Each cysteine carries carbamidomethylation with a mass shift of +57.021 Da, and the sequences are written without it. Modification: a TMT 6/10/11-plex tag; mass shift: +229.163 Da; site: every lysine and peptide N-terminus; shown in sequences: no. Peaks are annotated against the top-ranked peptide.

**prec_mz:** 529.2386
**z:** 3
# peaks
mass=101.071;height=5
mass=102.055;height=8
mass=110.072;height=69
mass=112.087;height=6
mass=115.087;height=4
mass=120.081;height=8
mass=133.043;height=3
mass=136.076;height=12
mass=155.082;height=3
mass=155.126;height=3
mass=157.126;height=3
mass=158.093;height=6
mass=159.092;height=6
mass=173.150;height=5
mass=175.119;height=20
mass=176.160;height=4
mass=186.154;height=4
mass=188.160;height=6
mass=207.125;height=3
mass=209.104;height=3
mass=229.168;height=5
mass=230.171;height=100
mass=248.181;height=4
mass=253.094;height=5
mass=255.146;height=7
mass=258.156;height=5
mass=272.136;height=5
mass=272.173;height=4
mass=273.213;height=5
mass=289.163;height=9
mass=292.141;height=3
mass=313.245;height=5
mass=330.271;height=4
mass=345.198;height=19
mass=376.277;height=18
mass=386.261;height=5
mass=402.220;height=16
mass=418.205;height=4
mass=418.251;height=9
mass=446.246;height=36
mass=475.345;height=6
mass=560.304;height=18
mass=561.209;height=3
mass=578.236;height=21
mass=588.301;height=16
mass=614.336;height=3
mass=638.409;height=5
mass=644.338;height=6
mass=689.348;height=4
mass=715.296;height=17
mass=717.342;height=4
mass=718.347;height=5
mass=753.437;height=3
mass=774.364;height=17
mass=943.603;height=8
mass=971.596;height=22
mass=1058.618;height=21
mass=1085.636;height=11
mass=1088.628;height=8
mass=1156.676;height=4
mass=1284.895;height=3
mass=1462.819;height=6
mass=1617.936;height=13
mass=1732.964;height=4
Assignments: y1 at 175.12 | y2 at 289.16 | y3 at 418.21 | y4 at 578.24 | y5 at 715.30 | b1 at 345.20 | b2 at 402.22 | b3 at 588.30 | b4 at 717.34 | b5 at 774.36 | y1-17 at 158.09 | y2-17 at 272.14 | y4-17 at 561.21 | a3 at 560.30 | a4 at 689.35 | int. GPH at 292.14 | imm. E at 102.06 | imm. H at 110.07 | imm. R-17 at 112.09 | imm. C(cam) at 133.04 | imm. W at 159.09 | tag ion at 230.17
Peptide candidates:
1. DGWEGPHCENR	confident
Formula: C63[13C]4H97N20[15N]O22S
Monoisotopic mass: 1584.6942 Da
Precursor mass error: -0.2 ppm
Intensity explained: 55%
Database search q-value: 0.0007
From protein: von Willebrand factor A domain-containing protein 2 (VWA2, Q5GFL6)
Precursor neutral mass: 1584.694 Da

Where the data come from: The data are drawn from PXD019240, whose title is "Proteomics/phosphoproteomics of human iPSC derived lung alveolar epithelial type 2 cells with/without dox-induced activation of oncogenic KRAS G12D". Derived from Homo sapiens. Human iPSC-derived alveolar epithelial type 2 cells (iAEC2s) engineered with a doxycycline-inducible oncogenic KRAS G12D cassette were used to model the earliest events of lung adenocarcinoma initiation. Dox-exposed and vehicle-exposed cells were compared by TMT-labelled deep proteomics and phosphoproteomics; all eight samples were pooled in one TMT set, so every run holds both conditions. Sample conditions: strain: iPSC line with NKX2-1 GFP and SFTPC tdTomato reporters; material: iPSC-derived alveolar epithelial type 2 cells; genotype: doxycycline-inducible KRAS G12D in AAVS1; extract: whole proteome; tmt mix: doxycycline vs vehicle. enzyme=trypsin. The measurements were made on Q Exactive HF-X. Peaks come from MaxQuant's processed lists, in which most multiply charged fragments are given as 1+.